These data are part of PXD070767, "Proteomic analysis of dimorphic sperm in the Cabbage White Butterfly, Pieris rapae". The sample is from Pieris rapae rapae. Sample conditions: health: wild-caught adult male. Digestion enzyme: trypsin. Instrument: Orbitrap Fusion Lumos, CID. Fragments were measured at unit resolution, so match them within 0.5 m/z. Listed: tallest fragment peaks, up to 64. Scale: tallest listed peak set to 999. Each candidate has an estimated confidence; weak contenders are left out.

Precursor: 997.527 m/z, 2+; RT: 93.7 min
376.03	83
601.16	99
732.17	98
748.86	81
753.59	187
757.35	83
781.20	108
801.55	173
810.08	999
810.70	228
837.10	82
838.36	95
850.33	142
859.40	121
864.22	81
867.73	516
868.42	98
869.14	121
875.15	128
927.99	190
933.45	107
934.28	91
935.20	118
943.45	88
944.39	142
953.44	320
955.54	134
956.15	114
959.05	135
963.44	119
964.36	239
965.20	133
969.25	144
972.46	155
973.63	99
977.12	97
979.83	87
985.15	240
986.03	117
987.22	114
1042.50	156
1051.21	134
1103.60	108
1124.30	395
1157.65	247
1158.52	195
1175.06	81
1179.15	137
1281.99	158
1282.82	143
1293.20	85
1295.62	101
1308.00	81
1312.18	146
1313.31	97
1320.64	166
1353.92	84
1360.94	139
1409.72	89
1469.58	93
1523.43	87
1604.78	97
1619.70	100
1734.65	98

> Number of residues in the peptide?
A total of 17 residues.

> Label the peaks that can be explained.
601.16 [y5] | 943.45 [y8] | 1042.50 [y9] | 1157.65 [y10] | 1320.64 [y11] | 810.08 [y14^2] | 867.73 [y15^2] | 376.03 [b3] | 837.10 [b7] | 1051.21 [b9] | 1734.65 [b15] | 935.20 [b8-NH3] | 1604.78 [b14-NH3] | 1158.52 [y10 M+1]

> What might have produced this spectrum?
FIDPNSYDVQLTEVIIK
Match probability: 0.99
Other candidates: none close

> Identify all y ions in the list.
y5, y8, y9, y10, y11, y14 and y15.

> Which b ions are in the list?
b3, b7, b9 and b15.

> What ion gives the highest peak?
Identity of m/z 810.08: y14^2 - the last 14 residues (PNSYDVQLTEVIIK), charge 2+.

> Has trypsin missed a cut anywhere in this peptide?
The peptide contains none.